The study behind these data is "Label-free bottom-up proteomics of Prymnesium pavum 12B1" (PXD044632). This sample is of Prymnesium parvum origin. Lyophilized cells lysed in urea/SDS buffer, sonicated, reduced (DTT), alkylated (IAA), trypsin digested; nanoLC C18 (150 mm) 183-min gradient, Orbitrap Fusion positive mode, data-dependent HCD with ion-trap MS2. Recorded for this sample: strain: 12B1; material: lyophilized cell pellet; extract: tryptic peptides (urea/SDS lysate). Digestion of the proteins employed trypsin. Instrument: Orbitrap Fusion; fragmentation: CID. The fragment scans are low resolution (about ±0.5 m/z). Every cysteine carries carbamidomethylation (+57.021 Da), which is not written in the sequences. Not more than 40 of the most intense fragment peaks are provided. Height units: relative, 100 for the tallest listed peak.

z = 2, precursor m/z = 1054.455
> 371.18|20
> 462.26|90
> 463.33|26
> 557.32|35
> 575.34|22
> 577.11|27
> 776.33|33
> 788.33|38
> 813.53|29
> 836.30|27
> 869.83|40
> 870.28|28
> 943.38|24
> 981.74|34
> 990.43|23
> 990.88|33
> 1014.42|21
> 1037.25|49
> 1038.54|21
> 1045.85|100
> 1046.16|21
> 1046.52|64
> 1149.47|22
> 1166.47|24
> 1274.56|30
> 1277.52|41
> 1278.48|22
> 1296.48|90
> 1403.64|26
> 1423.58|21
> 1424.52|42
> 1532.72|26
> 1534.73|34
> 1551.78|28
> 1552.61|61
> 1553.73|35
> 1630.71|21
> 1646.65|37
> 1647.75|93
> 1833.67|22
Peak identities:
ion	m/z
b4	371.18
y4	462.26
y4 M+1	463.33
b6	557.32
y5	577.11
y13^2	776.33
b8	813.53
y15^2	869.83
b18^2	981.74
precursor-H2O^2	1045.85
y10-NH3	1149.47
y10	1166.47
y12	1423.58
y13	1551.78
b15	1646.65
Top candidate: ALADADKKEDSEEEDGEEK (fairly high)
Chemical formula: C84H134N22O41; Theoretical neutral mass: 2106.9077 Da; Share of listed intensity explained: 38%; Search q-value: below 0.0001; Species: Prymnesium parvum; Measured neutral mass: 2106.895 Da; Residues whose order the peaks leave open: A1-D4, A5-D6, D10-E14, G16-E18